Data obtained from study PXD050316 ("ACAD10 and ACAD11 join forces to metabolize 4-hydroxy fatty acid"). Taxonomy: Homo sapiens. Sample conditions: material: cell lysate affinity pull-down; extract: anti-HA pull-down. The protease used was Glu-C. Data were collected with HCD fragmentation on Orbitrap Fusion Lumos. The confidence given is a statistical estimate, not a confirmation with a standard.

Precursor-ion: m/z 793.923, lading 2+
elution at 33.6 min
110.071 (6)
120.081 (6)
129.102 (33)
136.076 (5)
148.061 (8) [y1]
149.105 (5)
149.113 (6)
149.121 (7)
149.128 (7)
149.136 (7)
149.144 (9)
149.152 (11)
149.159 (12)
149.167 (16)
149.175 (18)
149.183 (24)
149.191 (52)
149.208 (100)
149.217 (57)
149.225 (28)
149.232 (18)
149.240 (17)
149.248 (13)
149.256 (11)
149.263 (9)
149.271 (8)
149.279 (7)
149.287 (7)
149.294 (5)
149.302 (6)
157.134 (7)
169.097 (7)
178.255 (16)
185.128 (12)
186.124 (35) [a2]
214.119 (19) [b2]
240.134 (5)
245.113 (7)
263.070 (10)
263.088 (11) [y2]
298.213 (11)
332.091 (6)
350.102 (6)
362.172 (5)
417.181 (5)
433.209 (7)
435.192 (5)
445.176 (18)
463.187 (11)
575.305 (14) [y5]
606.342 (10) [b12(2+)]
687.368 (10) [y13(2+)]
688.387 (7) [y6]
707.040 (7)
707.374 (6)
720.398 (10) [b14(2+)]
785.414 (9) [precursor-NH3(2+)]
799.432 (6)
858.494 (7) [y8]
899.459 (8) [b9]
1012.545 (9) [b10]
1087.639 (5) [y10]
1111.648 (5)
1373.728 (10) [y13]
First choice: NVGNDTKAVIKALDE (confidence 99%)
Modifications: none; Monoisotopic mass: 1585.8312 Da; Matched intensity: 20%; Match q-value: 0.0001; Precursor neutral mass: 1585.831 Da; Order taken from the database: N1-V2, G3-D5, T6-K7, A8-V9, K11-A12